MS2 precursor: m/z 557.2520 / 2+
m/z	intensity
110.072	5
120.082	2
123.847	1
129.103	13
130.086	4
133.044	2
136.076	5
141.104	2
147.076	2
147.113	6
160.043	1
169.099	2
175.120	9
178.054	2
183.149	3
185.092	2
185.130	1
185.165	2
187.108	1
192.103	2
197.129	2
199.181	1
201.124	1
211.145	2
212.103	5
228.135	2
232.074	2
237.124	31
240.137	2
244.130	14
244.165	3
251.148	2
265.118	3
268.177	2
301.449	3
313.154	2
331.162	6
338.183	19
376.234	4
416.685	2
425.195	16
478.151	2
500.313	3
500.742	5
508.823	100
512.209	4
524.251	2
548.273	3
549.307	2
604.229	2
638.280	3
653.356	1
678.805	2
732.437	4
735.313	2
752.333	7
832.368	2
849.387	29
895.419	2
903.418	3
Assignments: y1 = 175.120; y2 = 338.183; y4 = 524.251; y6 = 752.333; y7 = 849.387; y7 2+ = 425.195; b2 = 265.118; y6-NH3 = 735.313; y7-NH3 = 832.368; y7-NH3 2+ = 416.685; a2 = 237.124; internal PNNAD = 512.209; immonium Y = 136.076
Putative peptide: TYPNNADYR - very strong
Modified residues: none | Chemical formula: C48H68N14O17 | Error: +0.7 ppm | Share of listed intensity explained: 36% | Cleavages seen: 5 of 8 | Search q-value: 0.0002 | From protein: Cubilin (cubn, A0A8M9PME6)

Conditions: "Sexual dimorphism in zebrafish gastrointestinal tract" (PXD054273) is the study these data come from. In terms of species, the sample is from Danio rerio. The sample: material: gastrointestinal tract. Enzymatic digestion was performed using trypsin. Precursors were fragmented using HCD; instrument: Q Exactive HF.